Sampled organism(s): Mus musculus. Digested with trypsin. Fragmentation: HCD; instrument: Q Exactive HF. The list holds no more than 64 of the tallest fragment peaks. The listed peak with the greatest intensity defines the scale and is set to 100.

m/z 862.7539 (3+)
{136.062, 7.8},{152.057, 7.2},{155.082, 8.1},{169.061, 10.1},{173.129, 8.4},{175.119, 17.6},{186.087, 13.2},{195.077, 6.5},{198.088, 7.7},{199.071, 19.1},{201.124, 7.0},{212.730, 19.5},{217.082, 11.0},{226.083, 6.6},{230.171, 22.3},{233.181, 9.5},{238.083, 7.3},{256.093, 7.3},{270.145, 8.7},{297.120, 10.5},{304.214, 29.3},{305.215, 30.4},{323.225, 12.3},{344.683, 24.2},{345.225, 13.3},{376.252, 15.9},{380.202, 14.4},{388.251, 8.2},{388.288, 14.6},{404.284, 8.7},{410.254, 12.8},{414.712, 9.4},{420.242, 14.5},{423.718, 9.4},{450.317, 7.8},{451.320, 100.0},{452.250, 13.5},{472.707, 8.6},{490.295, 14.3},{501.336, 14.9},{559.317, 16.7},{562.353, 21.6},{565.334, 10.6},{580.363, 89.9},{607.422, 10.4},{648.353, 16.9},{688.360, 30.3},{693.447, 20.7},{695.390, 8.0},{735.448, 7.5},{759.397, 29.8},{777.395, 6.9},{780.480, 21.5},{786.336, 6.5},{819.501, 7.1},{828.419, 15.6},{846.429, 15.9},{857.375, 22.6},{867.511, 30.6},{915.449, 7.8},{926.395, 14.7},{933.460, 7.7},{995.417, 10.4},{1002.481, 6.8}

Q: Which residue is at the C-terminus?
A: Lysine, written K.

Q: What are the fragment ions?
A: 173.129 = internal SL-CO | 186.087 = internal GQ | 199.071 = internal SE-H2O | 201.124 = internal SL | 217.082 = internal SE | 305.215 = cleaved tag | 376.252 = b1 | 451.320 = y1 | 490.295 = b2 | 559.317 = b3-H3PO4 | 562.353 = y2-H2O | 580.363 = y2 | 688.360 = b4-H3PO4 | 693.447 = y3 | 759.397 = b5-H3PO4 | 780.480 = y4 | 786.336 = b4 | 846.429 = b6-H3PO4 | 857.375 = b5 | 867.511 = y5 | 926.395 = b6-H2O | 933.460 = b7-H3PO4

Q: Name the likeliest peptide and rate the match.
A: {"(+304.21)-ANS(+79.97)EASSSEGQSSLSSLEK(+304.21)": "99%"}

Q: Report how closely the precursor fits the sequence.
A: Expected m/z 862.7524; deviation +1.7 ppm.

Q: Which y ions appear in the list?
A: y1, y2, y3, y4 and y5.